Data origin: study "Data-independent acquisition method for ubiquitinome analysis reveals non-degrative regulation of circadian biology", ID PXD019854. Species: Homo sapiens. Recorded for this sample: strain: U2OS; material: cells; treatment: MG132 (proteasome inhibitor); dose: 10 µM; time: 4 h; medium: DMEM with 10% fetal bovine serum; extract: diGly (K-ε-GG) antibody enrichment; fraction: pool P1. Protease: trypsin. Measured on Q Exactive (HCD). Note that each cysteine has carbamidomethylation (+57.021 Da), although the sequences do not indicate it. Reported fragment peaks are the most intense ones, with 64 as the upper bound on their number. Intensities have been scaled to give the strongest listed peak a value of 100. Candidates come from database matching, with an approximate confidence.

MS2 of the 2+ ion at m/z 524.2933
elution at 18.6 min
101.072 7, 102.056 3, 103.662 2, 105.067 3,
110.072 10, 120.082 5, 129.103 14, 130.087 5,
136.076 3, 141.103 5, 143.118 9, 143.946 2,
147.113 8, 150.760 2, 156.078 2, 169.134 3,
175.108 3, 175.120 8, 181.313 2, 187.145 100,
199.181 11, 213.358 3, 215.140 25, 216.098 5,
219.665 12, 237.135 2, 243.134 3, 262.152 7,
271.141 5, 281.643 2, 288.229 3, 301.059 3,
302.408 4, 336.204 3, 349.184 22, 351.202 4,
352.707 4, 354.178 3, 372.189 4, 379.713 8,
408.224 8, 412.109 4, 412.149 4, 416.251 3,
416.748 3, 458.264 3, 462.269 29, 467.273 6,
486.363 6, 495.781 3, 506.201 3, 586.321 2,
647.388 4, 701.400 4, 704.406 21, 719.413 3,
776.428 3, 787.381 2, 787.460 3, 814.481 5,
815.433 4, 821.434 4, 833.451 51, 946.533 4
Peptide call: TLEK[+114.0429]ISSR
Confidence: 99%
Alternatives: -
Monoisotopic mass: 1046.5720 Da
Error: +0.0 ppm
Backbone bonds with an ion: 7 of 7
Protein match: Intraflagellar transport protein 57 homolog (IFT57, Q9NWB7)
Location: 296-303
Neutral mass: 1046.572 Da
Fragment annotation:
187.145,a2
833.451,y6
462.269,y4
215.140,b2
349.184,y3
704.406,y5
408.224,y6-H2O++
175.120,y1
262.152,y2
815.433,y6-H2O
352.707,y5++
946.533,y7
372.189,EK[+114.0429] internal
243.134,LE internal
102.056,imm E
354.178,EK[+114.0429]-H2O internal
586.321,b4